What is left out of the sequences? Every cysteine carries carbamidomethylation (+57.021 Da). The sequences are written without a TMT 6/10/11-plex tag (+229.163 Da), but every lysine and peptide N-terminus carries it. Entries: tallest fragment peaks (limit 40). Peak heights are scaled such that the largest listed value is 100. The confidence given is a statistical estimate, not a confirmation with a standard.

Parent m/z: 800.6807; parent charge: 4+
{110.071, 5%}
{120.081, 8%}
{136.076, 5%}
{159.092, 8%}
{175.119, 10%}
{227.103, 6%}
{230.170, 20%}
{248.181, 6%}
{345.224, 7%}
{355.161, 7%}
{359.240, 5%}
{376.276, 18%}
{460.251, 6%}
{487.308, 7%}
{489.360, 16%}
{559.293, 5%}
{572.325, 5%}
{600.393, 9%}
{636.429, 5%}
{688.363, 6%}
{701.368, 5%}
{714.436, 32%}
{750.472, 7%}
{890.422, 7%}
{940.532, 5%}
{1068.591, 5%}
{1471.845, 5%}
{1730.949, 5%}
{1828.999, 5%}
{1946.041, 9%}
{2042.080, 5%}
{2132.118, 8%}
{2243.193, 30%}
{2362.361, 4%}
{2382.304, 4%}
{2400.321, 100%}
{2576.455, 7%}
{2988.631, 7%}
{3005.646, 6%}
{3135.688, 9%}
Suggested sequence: GISLNPEQWSQLKEQISDIDDAVR
Probability: 99%
Formula: C134[13C]8H229N35[15N]2O46; Calculated mass: 3198.6927 Da; Error: +0.3 ppm; Explained intensity: 35%; Bond coverage: 12 of 23; Protein: Activated RNA polymerase II transcriptional coactivator p15 (SUB1, P53999); Residues: 102-125; Species: Homo sapiens; Order taken from the database: G1-S3, P6-E7, S10-Q11, L12-I16, S17-D18, I19-D20, A22-V23
Peak labels:
y1: 175.119
y3: 345.224
y4: 460.251
y6: 688.363
y8: 890.422
y13: 1730.949
y15: 1946.041
y16: 2132.118
b3: 487.308
b4: 600.393
b5: 714.436
b7: 940.532
b8: 1068.591
internal PEQ: 355.161
imm(W): 159.092
intact tag: 230.170

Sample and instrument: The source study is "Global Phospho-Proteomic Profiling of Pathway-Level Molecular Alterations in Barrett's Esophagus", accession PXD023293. The material is from Homo sapiens. Enzyme: trypsin. Recorded on Q Exactive HF-X. Where isotope peaks gave a fragment's charge, it was converted to its singly charged m/z.